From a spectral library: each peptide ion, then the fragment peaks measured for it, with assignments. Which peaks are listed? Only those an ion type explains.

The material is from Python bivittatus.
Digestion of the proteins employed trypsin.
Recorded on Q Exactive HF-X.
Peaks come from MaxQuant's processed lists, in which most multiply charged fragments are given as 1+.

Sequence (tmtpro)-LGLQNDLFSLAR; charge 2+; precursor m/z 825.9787
112.087 (0.02) imm(R-NH3)
120.081 (0.13) imm(F)
157.108 (0.01) y1-H2O
158.092 (0.03) y1-NH3
175.119 (0.18) y1
229.130 (0.02) y2-NH3
246.156 (0.02) y2
305.215 (0.15) whole tag
359.241 (0.01) y3
390.304 (0.08) a1
418.299 (0.15) b1
446.272 (0.03) y4
475.319 (0.05) b2
560.410 (0.02) a3
588.404 (0.05) b3
593.340 (0.02) y5
706.425 (0.29) y6
716.463 (0.04) b4
816.974 (0.01) prec-H2O 2+
821.451 (0.02) y7
935.497 (0.03) y8
945.533 (0.12) b6
1058.621 (0.05) b7
1063.553 (0.04) y9
1176.635 (0.03) y10
1205.683 (0.02) b8
1233.660 (0.20) y11
1274.707 (0.01) b9-H2O
1292.718 (0.01) b9
1650.951 (1.00) prec
Conf.: 99%

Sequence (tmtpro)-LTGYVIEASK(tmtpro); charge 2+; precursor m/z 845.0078
136.076 (0.01) imm(Y)
305.214 (0.12) whole tag
322.140 (0.02) int TGY
390.304 (0.10) a1
418.298 (0.26) b1
421.208 (0.01) int TGYV
451.320 (0.13) y1
519.346 (0.10) b2
538.352 (0.14) y2
576.368 (0.07) b3
609.389 (0.18) y3
711.436 (0.09) a4
720.419 (0.03) y4-H2O
738.432 (0.16) y4
739.431 (0.27) b4
810.504 (0.04) a5
838.500 (0.27) b5
851.516 (0.16) y5
923.587 (0.01) a6
950.584 (0.08) y6
951.584 (0.18) b6
1052.632 (0.02) a7
1080.626 (0.18) b7
1113.649 (0.03) y7
1151.662 (0.11) b8
1170.669 (0.07) y8
1220.681 (0.01) b9-H2O
1238.695 (0.05) b9
1271.717 (0.12) y9
1689.007 (1.00) prec
Conf.: 99%